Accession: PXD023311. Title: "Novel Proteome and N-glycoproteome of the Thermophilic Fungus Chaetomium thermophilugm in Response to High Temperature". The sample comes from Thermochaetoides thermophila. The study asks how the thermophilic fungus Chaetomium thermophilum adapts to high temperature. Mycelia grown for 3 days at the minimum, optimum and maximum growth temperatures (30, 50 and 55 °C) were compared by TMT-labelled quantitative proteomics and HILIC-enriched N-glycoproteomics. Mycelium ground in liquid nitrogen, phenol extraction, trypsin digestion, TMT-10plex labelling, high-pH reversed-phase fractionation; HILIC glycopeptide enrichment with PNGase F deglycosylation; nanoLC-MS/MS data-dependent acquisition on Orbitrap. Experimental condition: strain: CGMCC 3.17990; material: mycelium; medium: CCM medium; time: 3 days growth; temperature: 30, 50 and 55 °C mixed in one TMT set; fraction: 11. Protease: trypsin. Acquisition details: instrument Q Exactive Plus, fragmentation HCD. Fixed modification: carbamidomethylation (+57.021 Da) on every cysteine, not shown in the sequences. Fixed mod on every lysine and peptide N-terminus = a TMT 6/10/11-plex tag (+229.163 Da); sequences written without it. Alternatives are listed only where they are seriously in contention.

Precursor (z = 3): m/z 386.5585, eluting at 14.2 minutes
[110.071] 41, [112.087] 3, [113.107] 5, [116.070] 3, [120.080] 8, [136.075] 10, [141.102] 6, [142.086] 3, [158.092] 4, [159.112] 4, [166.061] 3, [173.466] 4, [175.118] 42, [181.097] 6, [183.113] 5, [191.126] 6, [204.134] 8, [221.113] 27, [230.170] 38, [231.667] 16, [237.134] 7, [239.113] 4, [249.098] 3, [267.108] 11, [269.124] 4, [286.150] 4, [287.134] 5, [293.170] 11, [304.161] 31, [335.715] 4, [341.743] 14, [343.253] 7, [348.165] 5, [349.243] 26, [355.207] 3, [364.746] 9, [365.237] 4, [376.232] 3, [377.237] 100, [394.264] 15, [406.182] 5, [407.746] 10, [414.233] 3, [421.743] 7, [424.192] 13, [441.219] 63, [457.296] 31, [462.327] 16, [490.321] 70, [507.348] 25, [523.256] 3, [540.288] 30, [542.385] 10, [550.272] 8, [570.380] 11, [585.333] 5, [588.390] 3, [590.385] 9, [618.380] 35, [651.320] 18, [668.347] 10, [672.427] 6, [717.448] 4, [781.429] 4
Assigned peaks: 175.118: y1, 304.161: y2, 441.219: y3, 221.113: y3^2, 540.288: y4, 668.347: y5, 781.429: y6, 377.237: b1, 490.321: b2, 618.380: b3, 717.448: b4, 158.092: y1-17, 286.150: y2-18, 287.134: y2-17, 424.192: y3-17, 523.256: y4-17, 651.320: y5-17, 349.243: a1, 462.327: a2, 590.385: a3, 237.134: internal VH, 239.113: internal HE-28, 249.098: internal HE-18, 267.108: internal HE, 110.071: immonium H, 112.087: immonium R-17, 120.080: immonium F, 230.170: tag ion
Peptide call: FIQVHER
Confidence: confident
Alternative assignments: none
PTMs: only the fixed ones; Molecular formula: C50[13C]4H85N14[15N]O13; Calculated mass: 1156.6556 Da; Precursor mass error: -1.6 ppm; Cleavages seen: 6 of 6; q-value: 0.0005; Source protein: Importin N-terminal domain-containing protein (CTHT_0022490, G0S4E1); Protein positions: 195-201; Organism: Chaetomium thermophilum; Precursor neutral mass: 1156.654 Da; Order taken from the database: none